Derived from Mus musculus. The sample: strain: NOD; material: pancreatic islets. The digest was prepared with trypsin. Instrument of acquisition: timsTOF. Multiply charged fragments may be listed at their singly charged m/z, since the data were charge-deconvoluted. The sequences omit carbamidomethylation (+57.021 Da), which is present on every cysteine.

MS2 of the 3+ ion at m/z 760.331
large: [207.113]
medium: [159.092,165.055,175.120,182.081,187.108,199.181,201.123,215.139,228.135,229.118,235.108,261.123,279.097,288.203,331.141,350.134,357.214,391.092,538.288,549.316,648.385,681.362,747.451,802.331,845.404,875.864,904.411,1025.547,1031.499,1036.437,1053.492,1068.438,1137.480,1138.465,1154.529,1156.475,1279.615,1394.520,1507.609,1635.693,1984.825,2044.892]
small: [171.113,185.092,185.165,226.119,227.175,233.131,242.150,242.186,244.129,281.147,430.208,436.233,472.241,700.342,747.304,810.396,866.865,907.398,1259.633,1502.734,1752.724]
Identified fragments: 182.081 is y(1) | 538.288 is y(4) | 2044.892 is y(17) | 235.108 is b(2) | 350.134 is b(3) | 907.398 is b(8) | 1036.437 is b(9) | 1137.480 is b(10) | 1984.825 is b(17) | 207.113 is a(2) | 357.214 is internal DIK | 391.092 is internal CDD | 472.241 is internal DDIK
Peptide call: AYDATTHFETTCDDIKDIY [0.90]
Molecular formula: C99H143N23O37S | Monoisotopic mass: 2277.9736 Da | Backbone bonds with an ion: 8 of 18 | From protein: Rab GDP dissociation inhibitor beta (Gdi2, Q61598) | Location: 403-421 | Stretches of unproven order: A1-Y2, A4-F8, T11-I15, K16-D17